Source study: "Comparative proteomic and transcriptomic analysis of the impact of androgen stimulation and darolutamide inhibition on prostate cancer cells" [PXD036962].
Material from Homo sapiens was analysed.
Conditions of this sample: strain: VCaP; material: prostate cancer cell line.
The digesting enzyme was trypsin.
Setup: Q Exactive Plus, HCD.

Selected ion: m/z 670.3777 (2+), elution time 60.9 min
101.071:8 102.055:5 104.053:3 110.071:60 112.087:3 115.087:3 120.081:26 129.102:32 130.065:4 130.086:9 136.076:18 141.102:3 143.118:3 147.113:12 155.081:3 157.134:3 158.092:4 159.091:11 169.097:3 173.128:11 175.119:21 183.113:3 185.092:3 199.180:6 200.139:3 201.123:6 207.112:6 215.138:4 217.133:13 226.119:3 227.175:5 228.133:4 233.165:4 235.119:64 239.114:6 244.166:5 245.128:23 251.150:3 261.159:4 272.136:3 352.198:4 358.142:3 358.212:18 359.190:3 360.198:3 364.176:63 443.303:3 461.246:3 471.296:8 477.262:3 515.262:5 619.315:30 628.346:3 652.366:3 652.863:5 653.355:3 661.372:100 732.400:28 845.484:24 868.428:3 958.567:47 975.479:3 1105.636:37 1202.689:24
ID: HPFLLLGTTANR (confident)
Chemical formula: C61H98N18O16
Intensity explained: 75%
Backbone bonds with an ion: 9 of 11
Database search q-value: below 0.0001
Taxon: Homo sapiens
Precursor neutral mass: 1338.741 Da
Order not fixed by the main ion series: G7-T8, A10-N11
Peaks accounted for: 110.071 is H immonium, 112.087 is R-17 immonium, 120.081 is F immonium, 158.092 is y(1)-17, 175.119 is y(1), 199.180 is int. LL-28, 217.133 is int. PF-28, 227.175 is int. LL, 233.165 is int. FL-28, 235.119 is b(2), 245.128 is int. PF, 261.159 is int. FL, 272.136 is y(2)-17, 358.212 is int. PFL, 360.198 is y(3), 364.176 is b(3)-18, 461.246 is y(4), 471.296 is int. PFLL, 477.262 is b(4)-18, 619.315 is y(6), 661.372 is parent-18^2+, 732.400 is y(7), 845.484 is y(8), 958.567 is y(9), 1105.636 is y(10), 1202.689 is y(11)